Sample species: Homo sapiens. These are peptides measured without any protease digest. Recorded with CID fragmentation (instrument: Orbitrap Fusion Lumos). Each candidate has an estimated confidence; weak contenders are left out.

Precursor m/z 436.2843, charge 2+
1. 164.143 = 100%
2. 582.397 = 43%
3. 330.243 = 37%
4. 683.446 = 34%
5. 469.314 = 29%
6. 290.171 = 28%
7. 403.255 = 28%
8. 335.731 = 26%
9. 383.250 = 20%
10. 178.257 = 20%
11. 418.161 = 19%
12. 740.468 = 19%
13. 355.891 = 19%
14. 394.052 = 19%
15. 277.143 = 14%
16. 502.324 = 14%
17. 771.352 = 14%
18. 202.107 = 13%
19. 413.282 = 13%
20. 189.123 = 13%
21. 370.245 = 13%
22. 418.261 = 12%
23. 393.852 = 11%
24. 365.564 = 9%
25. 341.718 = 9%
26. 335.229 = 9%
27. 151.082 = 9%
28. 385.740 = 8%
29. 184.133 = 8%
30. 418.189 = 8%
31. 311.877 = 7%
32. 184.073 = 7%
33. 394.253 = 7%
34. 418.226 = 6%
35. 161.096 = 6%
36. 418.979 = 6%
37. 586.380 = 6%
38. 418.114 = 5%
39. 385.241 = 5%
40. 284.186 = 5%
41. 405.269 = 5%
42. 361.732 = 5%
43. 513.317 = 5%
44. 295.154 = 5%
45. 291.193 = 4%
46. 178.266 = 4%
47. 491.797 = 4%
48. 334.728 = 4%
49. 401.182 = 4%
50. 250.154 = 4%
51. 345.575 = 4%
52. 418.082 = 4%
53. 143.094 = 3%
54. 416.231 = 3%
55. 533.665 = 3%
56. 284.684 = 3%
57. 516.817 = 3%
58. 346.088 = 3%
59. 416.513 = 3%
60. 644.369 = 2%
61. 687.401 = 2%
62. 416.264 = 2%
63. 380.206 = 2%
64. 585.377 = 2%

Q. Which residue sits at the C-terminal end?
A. Leucine or isoleucine, symbol L/I.

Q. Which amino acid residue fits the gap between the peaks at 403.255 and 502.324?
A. A difference of 99.069 is observed; it matches valine (V), residue mass 99.068.

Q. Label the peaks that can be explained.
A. 189.123 is y2+, 290.171 is y3+, 361.732 is b7-H2O++, 370.245 is b3+, 385.241 is y4-H2O+, 403.255 is y4+, 469.314 is b4+, 502.324 is y5+, 582.397 is b5+, 683.446 is b6+, 740.468 is b7+

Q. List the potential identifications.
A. KQIVLTGI, near certain, 98%

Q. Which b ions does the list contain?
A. b3, b4, b5, b6 and b7.

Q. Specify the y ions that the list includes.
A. y2, y3, y4 and y5.

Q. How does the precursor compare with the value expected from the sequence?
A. Expected m/z 436.2842; deviation +0.2 ppm.